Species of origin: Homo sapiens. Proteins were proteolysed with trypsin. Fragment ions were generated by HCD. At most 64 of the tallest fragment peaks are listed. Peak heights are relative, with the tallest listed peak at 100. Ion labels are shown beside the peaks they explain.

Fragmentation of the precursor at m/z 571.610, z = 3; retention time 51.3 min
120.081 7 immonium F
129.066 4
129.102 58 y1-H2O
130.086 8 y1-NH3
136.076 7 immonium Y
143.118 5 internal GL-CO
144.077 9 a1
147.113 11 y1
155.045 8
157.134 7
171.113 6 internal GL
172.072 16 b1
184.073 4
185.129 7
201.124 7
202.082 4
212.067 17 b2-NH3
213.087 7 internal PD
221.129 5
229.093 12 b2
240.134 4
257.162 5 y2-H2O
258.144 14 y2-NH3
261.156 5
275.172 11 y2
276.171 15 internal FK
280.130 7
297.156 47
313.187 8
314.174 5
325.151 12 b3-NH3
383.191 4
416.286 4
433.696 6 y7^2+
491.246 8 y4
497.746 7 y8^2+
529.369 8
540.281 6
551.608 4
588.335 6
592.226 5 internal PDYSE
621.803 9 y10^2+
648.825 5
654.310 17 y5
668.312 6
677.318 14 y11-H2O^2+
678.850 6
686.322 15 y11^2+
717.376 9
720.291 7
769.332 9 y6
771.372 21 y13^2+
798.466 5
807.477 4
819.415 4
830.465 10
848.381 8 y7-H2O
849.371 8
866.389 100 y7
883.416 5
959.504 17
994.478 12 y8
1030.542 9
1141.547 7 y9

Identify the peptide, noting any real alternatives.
{"[Carbamyl]-QGLETFKPDYSEQK": "99%"}

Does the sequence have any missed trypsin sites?
No, none.

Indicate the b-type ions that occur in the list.
b1 and b2.